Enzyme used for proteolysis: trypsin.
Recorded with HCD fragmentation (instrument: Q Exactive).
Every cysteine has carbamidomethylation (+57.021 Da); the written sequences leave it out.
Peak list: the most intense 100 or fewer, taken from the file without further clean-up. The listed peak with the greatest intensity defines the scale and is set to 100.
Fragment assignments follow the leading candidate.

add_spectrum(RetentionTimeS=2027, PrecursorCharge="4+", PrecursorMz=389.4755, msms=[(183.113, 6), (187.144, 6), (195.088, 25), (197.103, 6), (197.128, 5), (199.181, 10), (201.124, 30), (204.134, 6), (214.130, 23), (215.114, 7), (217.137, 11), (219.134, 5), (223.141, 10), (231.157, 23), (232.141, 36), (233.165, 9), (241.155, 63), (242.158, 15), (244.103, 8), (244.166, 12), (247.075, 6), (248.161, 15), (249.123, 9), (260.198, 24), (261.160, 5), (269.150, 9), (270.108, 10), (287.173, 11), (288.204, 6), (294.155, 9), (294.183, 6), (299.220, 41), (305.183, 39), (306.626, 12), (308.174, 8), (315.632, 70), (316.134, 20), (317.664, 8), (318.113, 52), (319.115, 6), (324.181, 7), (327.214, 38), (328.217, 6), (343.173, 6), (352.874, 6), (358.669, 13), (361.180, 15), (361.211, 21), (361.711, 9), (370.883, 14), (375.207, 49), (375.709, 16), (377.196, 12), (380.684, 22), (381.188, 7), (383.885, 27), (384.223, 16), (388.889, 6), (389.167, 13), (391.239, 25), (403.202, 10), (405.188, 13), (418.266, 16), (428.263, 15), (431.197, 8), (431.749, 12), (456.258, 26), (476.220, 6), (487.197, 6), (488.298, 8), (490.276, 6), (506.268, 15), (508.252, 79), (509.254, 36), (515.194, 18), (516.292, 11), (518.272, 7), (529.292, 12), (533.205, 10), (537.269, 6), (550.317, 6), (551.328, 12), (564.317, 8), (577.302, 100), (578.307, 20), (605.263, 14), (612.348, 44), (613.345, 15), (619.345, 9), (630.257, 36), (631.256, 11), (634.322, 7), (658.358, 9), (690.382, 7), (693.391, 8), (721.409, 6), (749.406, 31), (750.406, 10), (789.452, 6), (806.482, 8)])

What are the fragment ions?
* 248.161 = y2+ +TK
* 305.183 = y3+ +G
* 418.266 = y4+ +L
* 693.391 = y6+ +FQ
* 806.482 = y7+ +I
* 550.317 = y10++ +VGH
* 214.130 = b2+ +RG
* 327.214 = b3+ +I
* 456.258 = b4+ +E
* 612.348 = b6+ +VG
* 749.406 = b7+ +H
* 375.207 = b7++
* 431.749 = b8++ +I
* 287.173 = y3-H2O+
* 201.124 = y4-NH3++
* 789.452 = y7-NH3+
* 197.103 = b2-NH3+
* 299.220 = a3+
* 428.263 = a4+
* 721.409 = a7+
* 294.155 = internal VGH
* 308.174 = internal GHI
* 328.217 = b3+ 13C
* 375.709 = b7++ 13C
* 613.345 = b6+ 13C
* 750.406 = b7+ 13C

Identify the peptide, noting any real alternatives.
RGIEVGHIFQLGTK (prob. 99%)
Probable second peptide in the scan: SLADMIK [z=2] - y2+ 260.198, y3+ 391.239, y4+ 506.268, y5+ 577.302, y6+ 690.382